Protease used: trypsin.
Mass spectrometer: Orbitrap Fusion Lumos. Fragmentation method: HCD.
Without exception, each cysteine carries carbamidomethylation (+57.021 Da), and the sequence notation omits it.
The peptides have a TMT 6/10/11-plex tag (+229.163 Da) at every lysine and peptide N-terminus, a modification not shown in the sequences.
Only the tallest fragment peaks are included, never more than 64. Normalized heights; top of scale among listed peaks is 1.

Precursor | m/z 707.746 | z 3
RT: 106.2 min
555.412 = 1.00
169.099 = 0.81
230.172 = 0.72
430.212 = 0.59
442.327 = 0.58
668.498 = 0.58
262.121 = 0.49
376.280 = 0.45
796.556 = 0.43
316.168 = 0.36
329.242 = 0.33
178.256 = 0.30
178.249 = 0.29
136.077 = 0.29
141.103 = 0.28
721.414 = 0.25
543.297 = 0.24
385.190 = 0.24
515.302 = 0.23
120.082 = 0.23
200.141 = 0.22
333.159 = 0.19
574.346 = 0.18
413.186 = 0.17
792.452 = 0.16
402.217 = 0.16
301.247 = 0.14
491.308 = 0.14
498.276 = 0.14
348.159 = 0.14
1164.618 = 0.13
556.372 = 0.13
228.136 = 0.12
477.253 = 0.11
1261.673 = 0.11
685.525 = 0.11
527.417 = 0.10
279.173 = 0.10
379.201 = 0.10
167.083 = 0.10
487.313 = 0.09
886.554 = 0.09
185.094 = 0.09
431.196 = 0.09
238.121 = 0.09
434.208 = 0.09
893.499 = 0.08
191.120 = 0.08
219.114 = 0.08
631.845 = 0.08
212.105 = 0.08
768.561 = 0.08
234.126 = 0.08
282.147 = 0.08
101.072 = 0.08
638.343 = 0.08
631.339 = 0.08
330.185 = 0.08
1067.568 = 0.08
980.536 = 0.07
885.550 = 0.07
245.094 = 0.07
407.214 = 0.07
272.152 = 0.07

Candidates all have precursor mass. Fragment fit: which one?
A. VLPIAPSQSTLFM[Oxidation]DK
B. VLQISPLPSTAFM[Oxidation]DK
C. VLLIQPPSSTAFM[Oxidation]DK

Option C, VLLIQPPSSTAFM[Oxidation]DK. b and y ions matched in the spectrum: 5 for A, 5 for B and 8 for C.

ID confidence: 99%
Annotation:
- y1, 376.280
- y2, 491.308
- y3, 638.343
- b1, 329.242
- b2, 442.327
- b3, 555.412
- b4, 668.498
- b5, 796.556
- y3-CH4SO, 574.346
- y4-CH4SO, 721.414
- y5-CH4SO, 792.452
- y6-CH4SO, 893.499
- y7-CH4SO, 980.536
- y8-CH4SO, 1067.568
- y9-CH4SO, 1164.618
- y10-CH4SO, 1261.673
- a1, 301.247
- a3, 527.417
- a5, 768.561
- internal-PPS, 282.147
- immonium Q, 101.072
- immonium F, 120.082
- whole tag, 230.172